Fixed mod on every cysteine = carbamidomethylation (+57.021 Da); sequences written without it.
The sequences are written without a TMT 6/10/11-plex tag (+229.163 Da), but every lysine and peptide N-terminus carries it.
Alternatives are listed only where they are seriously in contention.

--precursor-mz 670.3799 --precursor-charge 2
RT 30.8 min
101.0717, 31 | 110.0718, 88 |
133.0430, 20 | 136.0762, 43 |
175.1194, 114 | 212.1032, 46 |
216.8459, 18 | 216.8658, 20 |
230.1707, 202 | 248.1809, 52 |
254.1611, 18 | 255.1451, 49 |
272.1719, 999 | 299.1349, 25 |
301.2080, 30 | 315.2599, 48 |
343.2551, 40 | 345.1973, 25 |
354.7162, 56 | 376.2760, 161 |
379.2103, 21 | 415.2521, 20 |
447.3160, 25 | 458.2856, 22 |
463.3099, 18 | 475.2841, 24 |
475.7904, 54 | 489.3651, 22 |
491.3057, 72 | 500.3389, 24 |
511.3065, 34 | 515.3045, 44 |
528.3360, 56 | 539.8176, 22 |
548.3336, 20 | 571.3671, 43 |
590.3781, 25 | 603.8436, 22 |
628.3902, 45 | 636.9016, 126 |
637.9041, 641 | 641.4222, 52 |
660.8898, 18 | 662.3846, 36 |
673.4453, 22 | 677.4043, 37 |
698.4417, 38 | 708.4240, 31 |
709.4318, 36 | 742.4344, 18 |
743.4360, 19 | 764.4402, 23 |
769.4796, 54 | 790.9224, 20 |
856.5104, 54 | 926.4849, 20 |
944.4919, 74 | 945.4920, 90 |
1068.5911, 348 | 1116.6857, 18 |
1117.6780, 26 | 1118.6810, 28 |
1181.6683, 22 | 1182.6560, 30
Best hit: AGGLLGASPDPR, secure
Modified residues: only the fixed ones; Chemical formula: C55[13C]4H99N16[15N]O18; Precursor error: -0.5 ppm; Share of listed intensity explained: 45%; Species: Rattus norvegicus
Ion assignments: 175.1194 -> y1, 272.1719 -> y2, 301.2080 -> b1, 415.2521 -> b3, 528.3360 -> b4, 641.4222 -> b5, 698.4417 -> b6, 769.4796 -> b7, 856.5104 -> b8, 1068.5911 -> b10, 254.1611 -> y2-H2O, 255.1451 -> y2-NH3, 500.3389 -> a4, 230.1707 -> cleaved tag

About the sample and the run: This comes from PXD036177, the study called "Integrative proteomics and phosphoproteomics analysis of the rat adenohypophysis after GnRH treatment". Organism of origin: Rattus norvegicus. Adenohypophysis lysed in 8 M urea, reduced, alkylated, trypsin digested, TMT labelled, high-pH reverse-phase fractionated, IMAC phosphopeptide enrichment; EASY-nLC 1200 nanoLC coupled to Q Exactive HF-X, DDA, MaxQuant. Sample details: material: adenohypophysis; multiplexed conditions: negative control and GnRH (gonadorelin) treated. Peptides were produced with trypsin as the protease. Precursor fragmentation: HCD.